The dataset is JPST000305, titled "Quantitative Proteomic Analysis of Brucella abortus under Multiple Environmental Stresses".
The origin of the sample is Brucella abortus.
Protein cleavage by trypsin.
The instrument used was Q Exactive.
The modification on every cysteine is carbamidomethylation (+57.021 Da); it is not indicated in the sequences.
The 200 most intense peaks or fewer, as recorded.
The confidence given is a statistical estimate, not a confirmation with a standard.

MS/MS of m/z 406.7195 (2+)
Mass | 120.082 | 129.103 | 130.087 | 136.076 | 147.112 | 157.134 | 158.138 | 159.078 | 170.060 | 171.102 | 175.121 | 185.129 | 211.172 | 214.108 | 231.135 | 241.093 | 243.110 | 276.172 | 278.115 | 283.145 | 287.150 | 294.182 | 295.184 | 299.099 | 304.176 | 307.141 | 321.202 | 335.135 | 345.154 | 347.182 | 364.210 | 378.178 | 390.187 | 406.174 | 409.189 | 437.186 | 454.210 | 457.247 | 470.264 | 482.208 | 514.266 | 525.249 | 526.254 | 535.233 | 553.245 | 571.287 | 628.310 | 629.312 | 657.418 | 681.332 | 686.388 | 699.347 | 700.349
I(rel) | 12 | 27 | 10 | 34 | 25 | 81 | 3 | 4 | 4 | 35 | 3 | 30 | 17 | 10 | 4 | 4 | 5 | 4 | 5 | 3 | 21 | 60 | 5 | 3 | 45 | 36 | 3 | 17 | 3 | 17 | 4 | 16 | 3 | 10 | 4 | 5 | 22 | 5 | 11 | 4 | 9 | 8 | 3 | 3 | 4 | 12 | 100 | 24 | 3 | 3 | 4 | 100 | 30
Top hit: LAGGGYFK (near certain)
Chemical formula: C39H57N9O10
Share of listed intensity explained: 65%
From protein: Vitamin B12-dependent ribonucleotide reductase (BruAb1_1048, Q57D87)
Residues: 704-711
Order not fixed by the main ion series: none
Interpreted peaks: 699.35: y7, 628.31: y6, 157.13: a2, 294.18: y2, 136.08: immonium Y, 185.13: b2, 700.35: y7 iso1, 129.10: y1-H2O, 147.11: y1, 629.31: y6 iso1, 335.14: int(GGGY), 120.08: immonium F, 571.29: y5, 130.09: y1-NH3, 514.27: y4, 457.25: y3, 295.18: y2 iso1, 243.11: int(AGGG), 278.12: int(GGY), 276.17: y2-H2O, 158.14: a2 iso1